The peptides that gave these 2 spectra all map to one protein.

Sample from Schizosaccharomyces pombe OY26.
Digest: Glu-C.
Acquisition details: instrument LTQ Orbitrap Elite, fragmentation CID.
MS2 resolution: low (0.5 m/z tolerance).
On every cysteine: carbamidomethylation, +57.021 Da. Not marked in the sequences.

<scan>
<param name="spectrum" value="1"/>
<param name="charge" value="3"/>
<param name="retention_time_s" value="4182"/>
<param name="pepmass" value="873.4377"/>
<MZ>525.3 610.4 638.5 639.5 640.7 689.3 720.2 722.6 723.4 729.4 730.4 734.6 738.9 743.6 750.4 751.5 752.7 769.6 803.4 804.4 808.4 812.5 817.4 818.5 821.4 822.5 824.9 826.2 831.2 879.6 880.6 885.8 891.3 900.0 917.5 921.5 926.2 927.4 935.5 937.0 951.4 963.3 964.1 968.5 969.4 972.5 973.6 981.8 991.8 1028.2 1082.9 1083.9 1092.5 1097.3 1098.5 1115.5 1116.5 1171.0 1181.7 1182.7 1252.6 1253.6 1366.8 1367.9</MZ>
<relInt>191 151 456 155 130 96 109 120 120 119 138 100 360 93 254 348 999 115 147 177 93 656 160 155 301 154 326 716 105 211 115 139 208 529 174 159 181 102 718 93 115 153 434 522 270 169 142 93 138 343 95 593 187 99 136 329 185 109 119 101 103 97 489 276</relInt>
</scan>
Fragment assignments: 750.4 y7, 821.4 y8 +A, 968.5 y9 +F, 1115.5 y10 +F, 1252.6 y11 +H, 525.3 b5, 638.5 b6 +I, 751.5 b7 +L, 879.6 b8 +Q, 1181.7 b11 +TSN, 1366.8 b14 +GGA, 752.7 b15++ +H, 826.2 b16++ +F, 935.5 b18++ +FA, 803.4 y8-H2O, 804.4 y8-NH3, 951.4 y9-NH3, 1098.5 y10-NH3, 743.6 b15-H2O++, 610.4 a6, 639.5 b6 M+1, 822.5 y8 M+1, 880.6 b8 M+1, 969.4 y9 M+1, 1116.5 y10 M+1, 1182.7 b11 M+1, 1253.6 y11 M+1, 1367.9 b14 M+1
Best candidate: ARSPIILQTSNGGAHFFAGKESSNE
Conf.: high, 99%

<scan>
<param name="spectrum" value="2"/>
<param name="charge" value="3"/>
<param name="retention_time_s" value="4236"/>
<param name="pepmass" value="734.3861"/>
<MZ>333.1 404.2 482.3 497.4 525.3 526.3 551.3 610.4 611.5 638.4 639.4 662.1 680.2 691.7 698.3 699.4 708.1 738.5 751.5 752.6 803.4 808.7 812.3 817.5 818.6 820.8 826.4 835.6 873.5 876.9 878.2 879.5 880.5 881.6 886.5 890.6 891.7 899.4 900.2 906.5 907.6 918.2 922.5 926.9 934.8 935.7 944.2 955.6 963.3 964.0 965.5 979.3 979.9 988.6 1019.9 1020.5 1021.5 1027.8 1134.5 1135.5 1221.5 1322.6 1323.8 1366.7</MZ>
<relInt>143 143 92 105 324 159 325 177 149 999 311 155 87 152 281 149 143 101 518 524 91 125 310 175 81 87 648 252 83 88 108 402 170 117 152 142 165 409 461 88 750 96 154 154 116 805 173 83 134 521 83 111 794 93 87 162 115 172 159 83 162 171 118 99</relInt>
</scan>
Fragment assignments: 333.1 y3 +GKE, 404.2 y4 +A, 551.3 y5 +F, 698.3 y6 +F, 906.5 y8 +AH, 1020.5 y10 +GG, 1134.5 y11 +N, 1221.5 y12 +S, 1322.6 y13 +T, 662.1 y13++, 944.2 y18++, 525.3 b5, 638.4 b6 +I, 751.5 b7 +L, 879.5 b8 +Q, 1366.7 b14, 752.6 b15++ +H, 826.4 b16++ +F, 899.4 b17++ +F, 964.0 b19++ +AG, 1027.8 b20++ +K, 890.6 b17-H2O++, 497.4 a5, 610.4 a6, 639.4 b6 M+1, 699.4 y6 M+1, 880.5 b8 M+1, 1021.5 y10 M+1, 1135.5 y11 M+1, 1323.8 y13 M+1
Best candidate: ARSPIILQTSNGGAHFFAGKE
Conf.: high, 99%

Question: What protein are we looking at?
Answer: Fructose-bisphosphate aldolase (fba1, P36580).

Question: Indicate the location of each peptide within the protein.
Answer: ARSPIILQTSNGGAHFFAGKE (52-72), ARSPIILQTSNGGAHFFAGKESSNE (52-76).

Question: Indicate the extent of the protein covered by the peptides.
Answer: 25 of the 358 residues, or 7%.